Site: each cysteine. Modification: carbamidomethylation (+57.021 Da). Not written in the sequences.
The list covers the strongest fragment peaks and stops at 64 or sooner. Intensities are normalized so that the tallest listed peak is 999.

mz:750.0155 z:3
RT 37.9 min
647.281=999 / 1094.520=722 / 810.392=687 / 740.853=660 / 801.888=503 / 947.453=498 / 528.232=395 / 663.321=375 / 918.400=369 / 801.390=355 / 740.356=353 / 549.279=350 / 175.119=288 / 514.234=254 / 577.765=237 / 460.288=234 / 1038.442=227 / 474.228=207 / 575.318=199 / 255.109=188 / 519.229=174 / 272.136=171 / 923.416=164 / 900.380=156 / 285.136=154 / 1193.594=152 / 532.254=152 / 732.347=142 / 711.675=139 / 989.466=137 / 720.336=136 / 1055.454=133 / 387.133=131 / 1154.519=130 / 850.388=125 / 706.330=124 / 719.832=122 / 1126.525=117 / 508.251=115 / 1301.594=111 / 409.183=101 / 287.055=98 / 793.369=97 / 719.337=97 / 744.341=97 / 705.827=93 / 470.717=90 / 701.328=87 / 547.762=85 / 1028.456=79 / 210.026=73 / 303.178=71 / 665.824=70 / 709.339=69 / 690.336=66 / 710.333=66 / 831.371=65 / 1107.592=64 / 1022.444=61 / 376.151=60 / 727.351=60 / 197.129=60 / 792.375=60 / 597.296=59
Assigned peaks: [(175.119, "y1"), (549.279, "y4"), (663.321, "y5"), (810.392, "y6"), (947.453, "y7"), (474.228, "y7^2"), (1094.520, "y8"), (547.762, "y8^2"), (1193.594, "y9"), (597.296, "y9^2"), (665.824, "y10^2"), (709.339, "y11^2"), (801.390, "y13^2"), (711.675, "y17^3"), (272.136, "b2"), (532.254, "b4"), (647.281, "b5"), (744.341, "b6"), (831.371, "b7"), (918.400, "b8"), (1055.454, "b9"), (528.232, "b9^2"), (1154.519, "b10"), (577.765, "b10^2"), (1301.594, "b11"), (719.832, "b12^2"), (793.369, "b13^2"), (850.388, "b14^2"), (792.375, "y13-H2O^2"), (255.109, "b2-NH3"), (514.234, "b4-H2O"), (900.380, "b8-H2O"), (1038.442, "b9-NH3"), (519.229, "b9-H2O^2"), (1028.456, "b17-H2O^2"), (1126.525, "a10"), (285.136, "int(FH)"), (376.151, "int(PYD)"), (409.183, "int(PSSH)"), (508.251, "int(PSSHV)"), (720.336, "b12^2 isotope"), (801.888, "y13^2 isotope")]
Proposed peptide: DRPYDPSSHVFHFNPYNR [very high, 99%]
Modifications: none | Elemental formula: C102H138N30O29 | Intensity explained: 75% | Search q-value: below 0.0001 | Neutral mass: 2247.025 Da | Stretches of unproven order: P3-Y4, P15-N17

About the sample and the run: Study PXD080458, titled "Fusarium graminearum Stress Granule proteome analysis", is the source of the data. This sample is of Fusarium graminearum origin. The sample: extract: stress granule-enriched fraction. Proteins were cut into peptides with trypsin. Data were collected on Q Exactive.